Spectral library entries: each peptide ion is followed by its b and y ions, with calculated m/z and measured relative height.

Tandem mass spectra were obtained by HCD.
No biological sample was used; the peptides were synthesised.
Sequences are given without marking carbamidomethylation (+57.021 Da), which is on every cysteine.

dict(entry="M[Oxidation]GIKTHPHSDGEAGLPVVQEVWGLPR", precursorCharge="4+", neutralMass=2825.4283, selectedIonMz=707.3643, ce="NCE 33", mz=np.array([175.119,205.064,272.172,318.148,385.256,442.277,547.291,628.357,653.796,684.350,717.825,727.425,774.367,822.894,852.429,856.468,872.428,921.962,984.526,1083.595,1279.716]), intensity=np.array([29.9,4.5,29.5,9.4,6.3,43.8,5.1,62.1,7.1,10.0,59.3,31.3,100.0,9.8,5.9,29.3,30.9,7.8,33.9,15.2,4.2]), ion=["y1","b2","y2","b3","y3","y4","b5","y5","b12^2+","b6","b14^2+","y6","b15^2+","b16^2+","b24^3+","y7","b17^2+","b18^2+","y8","y9","y11"])

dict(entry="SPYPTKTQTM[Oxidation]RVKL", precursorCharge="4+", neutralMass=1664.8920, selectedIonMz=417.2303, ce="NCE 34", mz=np.array([132.102,185.092,260.197,331.705,348.155,359.265,374.222,382.228,407.904,440.255,445.208,446.258,452.232,494.610,496.781,515.366,560.829,611.353,659.879,662.402,741.411,763.449,891.508,992.556,1120.651,1221.698]), intensity=np.array([23.0,54.3,19.9,1.0,9.7,4.0,2.6,6.0,3.9,100.0,1.4,5.3,1.1,6.3,23.6,12.1,35.6,50.3,54.1,7.0,4.4,16.9,8.8,20.1,4.0,2.3]), ion=["y1","b2","y2","y5^2+","b3","y3","y9^3+","y6^2+","y10^3+","y11^3+","b4","y7^2+","b8^2+","y12^3+","y8^2+","y4","y9^2+","y10^2+","y11^2+","y5","y12^2+","y6","y7","y8","y9","y10"])

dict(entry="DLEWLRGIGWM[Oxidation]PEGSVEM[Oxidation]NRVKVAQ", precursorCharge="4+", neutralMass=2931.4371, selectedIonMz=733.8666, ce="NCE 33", mz=np.array([147.076,159.095,218.114,229.118,317.182,358.161,445.277,481.266,520.600,544.240,544.345,545.787,569.612,595.322,613.819,631.638,638.838,657.324,667.348,687.337,688.340,731.870,759.381,780.396,797.075,813.425,814.489,853.914,859.102,870.447,902.116,961.525,975.464,983.531,1040.552,1090.567,1189.636,1226.632,1244.591,1373.667]), intensity=np.array([35.1,34.3,12.5,29.3,3.3,13.6,4.3,1.2,25.5,3.9,1.4,2.1,4.4,3.0,5.1,1.0,2.8,1.8,21.8,9.3,2.6,10.8,3.0,100.0,4.2,5.8,2.4,3.6,5.4,5.6,3.9,2.7,1.4,10.1,12.9,3.4,1.1,7.8,5.9,2.1]), ion=["y1","imm. W","y2","b2","y3","b3","y4","y8^2+","y14^3+","b4","y5","y9^2+","y15^3+","y10^2+","b10^2+","y16^3+","y11^2+","b5","y12^2+","b11^2+","y18^3+","y13^2+","y20^3+","y14^2+","y21^3+","b6","y7","y15^2+","y22^3+","b7","y23^3+","y8","y17^2+","b8","b9","y9","y10","b10","b21^2+","b11"])

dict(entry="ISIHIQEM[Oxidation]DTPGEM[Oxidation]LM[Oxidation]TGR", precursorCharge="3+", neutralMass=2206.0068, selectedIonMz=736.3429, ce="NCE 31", mz=np.array([175.119,201.123,232.140,333.188,411.229,451.266,480.223,484.747,512.234,542.261,562.757,564.350,592.784,593.308,692.409,740.343,821.452,869.386,926.407,968.487,1023.460,1083.514,1184.562,1239.534]), intensity=np.array([5.4,4.2,6.7,10.5,4.1,21.8,46.5,5.6,100.0,9.0,4.6,18.9,15.9,21.3,15.4,11.5,15.5,6.0,20.3,7.9,58.6,12.5,14.5,1.6]), ion=["y1","b2","y2","y3","b7^2+","b4","y4","b8^2+","y9^2+","b9^2+","y10^2+","b5","b10^2+","y5","b6","y6","b7","y7","y8","b8","y9","b9","b10","y11"])

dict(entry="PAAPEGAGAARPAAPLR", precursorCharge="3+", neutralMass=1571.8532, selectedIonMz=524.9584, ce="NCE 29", mz=np.array([169.097,175.119,240.134,312.695,337.187,385.256,426.264,466.230,475.246,490.293,554.323,594.288,594.810,618.844,624.383,643.336,667.370,699.878,702.889,738.408]), intensity=np.array([25.8,2.8,29.3,0.4,0.5,0.2,0.3,0.7,0.8,1.9,8.9,0.7,0.4,6.9,1.3,0.8,100.0,0.7,44.8,26.5]), ion=["b2","y1","b3","y6^2+","b4","y3","y8^2+","b5","b11^2+","y10^2+","y12^2+","b7","b14^2+","y13^2+","y6","b15^2+","y14^2+","b16^2+","y15^2+","y16^2+"])

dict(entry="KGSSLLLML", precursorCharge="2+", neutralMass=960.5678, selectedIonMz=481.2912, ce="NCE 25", mz=np.array([132.102,263.142,273.156,293.682,350.224,376.226,415.744,473.272,489.311,586.356,699.440,830.480]), intensity=np.array([38.8,40.0,0.2,0.7,9.6,3.1,4.7,3.2,0.8,20.7,100.0,59.8]), ion=["y1","y2","b3","b6^2+","b7^2+","y3","b8^2+","b5","y4","b6","b7","b8"])

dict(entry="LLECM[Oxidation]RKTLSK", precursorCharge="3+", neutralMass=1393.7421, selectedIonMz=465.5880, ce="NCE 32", mz=np.array([147.113,227.175,234.145,347.229,440.258,448.277,520.273,524.768,576.372,581.310,584.794,624.826,641.336,732.473,1039.539,1048.528]), intensity=np.array([15.9,16.4,21.4,5.3,2.2,3.0,21.1,3.8,1.3,1.5,100.0,1.9,99.0,1.1,1.8,2.1]), ion=["y1","b2","y2","y3","y7^2+","y4","y8^2+","b8^2+","y5","b9^2+","y9^2+","b10^2+","y10^2+","y6","y8","b8"])

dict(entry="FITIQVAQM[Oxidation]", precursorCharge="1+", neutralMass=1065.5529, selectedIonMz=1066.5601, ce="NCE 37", mz=np.array([166.053,261.160,294.112,362.207,365.149,475.292,919.492]), intensity=np.array([43.1,100.0,17.5,96.9,12.1,6.9,5.9]), ion=["y1","b2","y2","b3","y3","b4","y8"])

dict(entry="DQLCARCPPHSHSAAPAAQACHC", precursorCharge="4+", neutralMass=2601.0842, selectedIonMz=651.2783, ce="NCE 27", mz=np.array([179.048,244.093,316.107,373.639,457.684,476.138,539.905,547.175,563.584,619.614,675.234,730.320,746.271,809.354,817.308,844.873,914.361,928.918,964.436]), intensity=np.array([67.0,9.0,9.6,7.5,47.5,8.1,15.7,37.9,24.4,20.4,9.9,14.2,18.6,14.2,12.2,100.0,16.9,22.6,13.3]), ion=["y1","b2","y2","y6^2+","y8^2+","y3","b14^3+","y4","b15^3+","b17^3+","y5","b12^2+","y6","b14^2+","y7","b15^2+","y8","b17^2+","b18^2+"])

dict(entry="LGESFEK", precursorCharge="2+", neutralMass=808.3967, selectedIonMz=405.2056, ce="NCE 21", mz=np.array([147.113,171.113,276.155,300.155,320.153,348.664,387.187,423.224,510.256,534.256,639.298,663.298,696.320]), intensity=np.array([3.7,19.3,2.0,3.0,0.5,0.3,0.7,2.4,12.7,0.4,28.6,0.5,100.0]), ion=["y1","b2","y2","b3","y5^2+","y6^2+","b4","y3","y4","b5","y5","b6","y6"])

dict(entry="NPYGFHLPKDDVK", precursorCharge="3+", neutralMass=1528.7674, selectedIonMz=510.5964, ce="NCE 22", mz=np.array([147.113,212.103,246.181,351.195,358.661,361.208,375.166,407.737,415.203,432.188,476.267,549.801,578.311,585.291,604.330,642.804,659.843,692.338,701.383,708.370,716.315,814.467,829.399]), intensity=np.array([9.3,9.7,86.5,6.5,5.0,2.3,10.3,3.1,7.3,1.4,4.3,4.9,44.0,3.4,1.6,100.0,47.9,4.7,18.3,18.5,5.9,1.5,4.6]), ion=["y1","b2","y2","y6^2+","b6^2+","y3","b3","y7^2+","b7^2+","b4","y8^2+","y9^2+","y10^2+","b10^2+","y5","b11^2+","y11^2+","b12^2+","y6","y12^2+","b6","y7","b7"])

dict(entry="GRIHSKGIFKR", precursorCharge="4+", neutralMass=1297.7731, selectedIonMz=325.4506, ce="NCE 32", mz=np.array([175.119,214.130,225.645,232.640,303.214,327.214,340.204,368.714,418.261,450.282,464.273,551.305,620.388,621.383,736.421]), intensity=np.array([98.9,49.4,14.6,21.6,97.9,8.2,14.5,44.5,11.0,100.0,24.7,9.9,62.8,24.9,12.8]), ion=["y1","b2","y3^2+","b4^2+","y2","b3","b6^2+","b7^2+","y7^2+","y3","b4","b5","y5","y10^2+","b7"])